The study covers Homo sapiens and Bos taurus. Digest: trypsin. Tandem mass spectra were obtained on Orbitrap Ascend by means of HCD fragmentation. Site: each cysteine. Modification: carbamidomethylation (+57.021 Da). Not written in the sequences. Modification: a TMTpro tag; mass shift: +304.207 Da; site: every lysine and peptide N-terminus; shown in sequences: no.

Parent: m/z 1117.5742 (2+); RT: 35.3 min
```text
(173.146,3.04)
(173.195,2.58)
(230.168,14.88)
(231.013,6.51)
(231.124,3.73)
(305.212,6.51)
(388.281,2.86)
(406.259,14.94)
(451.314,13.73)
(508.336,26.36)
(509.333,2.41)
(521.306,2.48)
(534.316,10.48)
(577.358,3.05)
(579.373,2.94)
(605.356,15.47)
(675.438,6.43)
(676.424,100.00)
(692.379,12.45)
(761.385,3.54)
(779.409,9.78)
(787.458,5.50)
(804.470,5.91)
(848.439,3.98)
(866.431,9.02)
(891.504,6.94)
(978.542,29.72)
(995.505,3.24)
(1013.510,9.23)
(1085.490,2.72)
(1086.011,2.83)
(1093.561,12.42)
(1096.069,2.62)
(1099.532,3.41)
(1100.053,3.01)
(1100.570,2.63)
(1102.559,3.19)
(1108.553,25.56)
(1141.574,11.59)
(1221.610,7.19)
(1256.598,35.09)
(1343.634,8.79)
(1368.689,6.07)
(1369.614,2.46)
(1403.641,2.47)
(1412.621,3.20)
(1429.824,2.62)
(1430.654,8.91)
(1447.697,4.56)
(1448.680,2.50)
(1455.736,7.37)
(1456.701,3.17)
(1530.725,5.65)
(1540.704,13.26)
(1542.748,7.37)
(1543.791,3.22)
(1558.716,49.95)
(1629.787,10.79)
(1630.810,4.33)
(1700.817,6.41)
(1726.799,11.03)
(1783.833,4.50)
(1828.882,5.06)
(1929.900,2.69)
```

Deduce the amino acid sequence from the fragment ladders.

The precursor sits at m/z 1117.5742 with charge 2+, so the neutral mass is 2233.134 Da.

With water plus a proton (19.018) as the starting point, the y ladder from the C-terminus reads:
y1 451.314: +432.296 = K(+304.21)
y2 508.336: +57.022 = G
y3 579.373: +71.037 = A
y4 676.424: +97.051 = P
y5 804.470: +128.046 = Q
y6 891.504: +87.034 = S
y7 978.542: +87.038 = S
y8 1093.561: +115.019 = D
y9 1221.610: +128.049 = Q
y10 1368.689: +147.079 = F
y11 1455.736: +87.047 = S
y12 1542.748: +87.012 = S
y13 1629.787: +87.039 = S
y14 1700.817: +71.030 = A
y15 1828.882: +128.065 = Q
Gap from the last y ion to MH+: 405.26 = T with the terminal +304.21

From a start of one proton (1.007), the b ions read from the N-terminal end:
b1 406.259: +405.252 = T with the terminal +304.21
b2 534.316: +128.057 = Q
b3 605.356: +71.040 = A
b4 692.379: +87.023 = S
b5 779.409: +87.030 = S
b6 866.431: +87.022 = S
b7 1013.510: +147.079 = F
b8 1141.574: +128.064 = Q
b9 1256.598: +115.024 = D
b10 1343.634: +87.036 = S
b11 1430.654: +87.020 = S
b12 1558.716: +128.062 = Q
b14 1726.799: +168.083 = tentatively A + P, order unknown
b15 1783.833: +57.034 = G
Last b ion to MH+ minus water: 432.30 = K(+304.21)

TQASSSFQDSSQPAGK matches; calculated mass 2233.147 Da.

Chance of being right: 0.99
Identified fragments:
mz,ion
676.424,y4+
1558.716,b12+
1256.598,b9+
978.542,y7+
508.336,y2+
1108.553,precursor-H2O++
605.356,b3+
406.259,b1+
451.314,y1+
1540.704,b12-H2O+
692.379,b4+
1093.561,y8+
1141.574,b8+
1726.799,b14+
1629.787,y13+
534.316,b2+
779.409,b5+
1013.510,b7+
866.431,b6+
1430.654,b11+
1343.634,b10+
1455.736,y11+
1542.748,y12+
1221.610,y9+
891.504,y6+
305.212,cleaved tag
1700.817,y14+
1368.689,y10+
804.470,y5+
1530.725,a12+
787.458,y5-NH3+
1828.882,y15+
1783.833,b15+
848.439,b6-H2O+
995.505,b7-H2O+
1412.621,b11-H2O+
577.358,a3+
579.373,y3+